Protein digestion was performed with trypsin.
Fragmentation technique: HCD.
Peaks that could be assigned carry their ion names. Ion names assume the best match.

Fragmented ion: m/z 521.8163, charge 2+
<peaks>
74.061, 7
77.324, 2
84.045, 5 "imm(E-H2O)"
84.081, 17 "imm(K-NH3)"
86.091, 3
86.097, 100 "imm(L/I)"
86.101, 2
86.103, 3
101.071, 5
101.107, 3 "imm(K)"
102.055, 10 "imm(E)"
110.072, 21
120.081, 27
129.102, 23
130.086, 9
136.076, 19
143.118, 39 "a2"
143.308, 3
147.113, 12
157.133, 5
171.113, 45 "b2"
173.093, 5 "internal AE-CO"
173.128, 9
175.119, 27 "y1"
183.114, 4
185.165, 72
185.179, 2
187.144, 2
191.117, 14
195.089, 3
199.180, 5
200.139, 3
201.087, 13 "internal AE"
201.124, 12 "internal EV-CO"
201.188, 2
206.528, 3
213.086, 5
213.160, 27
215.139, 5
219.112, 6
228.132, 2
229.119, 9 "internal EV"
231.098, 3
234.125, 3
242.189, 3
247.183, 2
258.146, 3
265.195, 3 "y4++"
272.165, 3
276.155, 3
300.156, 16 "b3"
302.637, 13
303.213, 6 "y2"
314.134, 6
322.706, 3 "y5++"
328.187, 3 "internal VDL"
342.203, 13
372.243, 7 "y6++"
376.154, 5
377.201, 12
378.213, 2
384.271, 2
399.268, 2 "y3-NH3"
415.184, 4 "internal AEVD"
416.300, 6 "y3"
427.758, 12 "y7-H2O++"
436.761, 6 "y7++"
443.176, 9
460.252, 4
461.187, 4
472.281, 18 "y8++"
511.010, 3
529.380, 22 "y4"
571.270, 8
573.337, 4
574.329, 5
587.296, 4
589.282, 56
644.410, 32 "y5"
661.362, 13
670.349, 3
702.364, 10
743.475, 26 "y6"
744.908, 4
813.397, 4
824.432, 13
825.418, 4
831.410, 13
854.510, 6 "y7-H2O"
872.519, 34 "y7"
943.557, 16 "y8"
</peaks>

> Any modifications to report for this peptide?
Modifications to report: none.

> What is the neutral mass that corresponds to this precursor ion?
By the relation M = (m/z − 1.00728) × 2, M is 1041.618 Da.

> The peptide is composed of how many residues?
9 residues long.

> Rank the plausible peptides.
  VAEVDLLKR [99%]
Probably mixed in: LVEIPDTEK, 2+, precursor 522.29. Ions: y1 147.11; b2 213.16; y2 276.16; b3 342.20; y3 377.20; y5 589.28; y6 702.36; y7 831.41